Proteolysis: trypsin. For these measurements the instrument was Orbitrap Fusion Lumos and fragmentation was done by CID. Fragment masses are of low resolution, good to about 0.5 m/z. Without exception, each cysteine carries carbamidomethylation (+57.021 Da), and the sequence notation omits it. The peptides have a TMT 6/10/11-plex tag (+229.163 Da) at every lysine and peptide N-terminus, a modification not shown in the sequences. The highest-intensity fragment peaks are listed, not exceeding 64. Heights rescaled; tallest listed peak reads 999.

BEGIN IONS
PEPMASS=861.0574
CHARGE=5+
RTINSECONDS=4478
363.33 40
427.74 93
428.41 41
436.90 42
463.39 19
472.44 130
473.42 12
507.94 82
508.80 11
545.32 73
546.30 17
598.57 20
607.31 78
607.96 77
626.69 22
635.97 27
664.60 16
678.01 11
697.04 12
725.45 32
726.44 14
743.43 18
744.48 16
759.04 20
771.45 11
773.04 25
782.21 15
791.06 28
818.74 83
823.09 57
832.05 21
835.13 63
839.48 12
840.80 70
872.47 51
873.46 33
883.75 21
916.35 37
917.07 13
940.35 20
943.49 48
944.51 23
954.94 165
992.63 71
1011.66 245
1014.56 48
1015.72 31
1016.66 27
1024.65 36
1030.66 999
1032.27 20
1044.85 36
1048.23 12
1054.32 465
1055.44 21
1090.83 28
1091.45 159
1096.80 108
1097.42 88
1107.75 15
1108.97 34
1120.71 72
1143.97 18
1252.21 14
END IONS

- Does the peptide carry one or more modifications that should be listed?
  None.

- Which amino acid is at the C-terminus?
  Arginine, i.e. R.

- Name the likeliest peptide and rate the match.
  TVDPTEAAQAGGLDEDGKGPEQNPAEHKPSVIVTR
Confidence: 99%

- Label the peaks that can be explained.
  {"y17^2": 1044.85, "y22^3": 954.94, "y24^3": 1011.66, "y25^3": 1030.66, "y26^3": 1054.32, "y27^3": 1096.80, "b3": 545.32, "b6": 872.47, "b7": 943.49, "b7^2": 472.44, "b8": 1014.56, "b8^2": 507.94, "b5-H2O": 725.45, "b3 M+1": 546.30, "b5-H2O M+1": 726.44, "b6 M+1": 873.46, "b7 M+1": 944.51, "b8 M+1": 1015.72}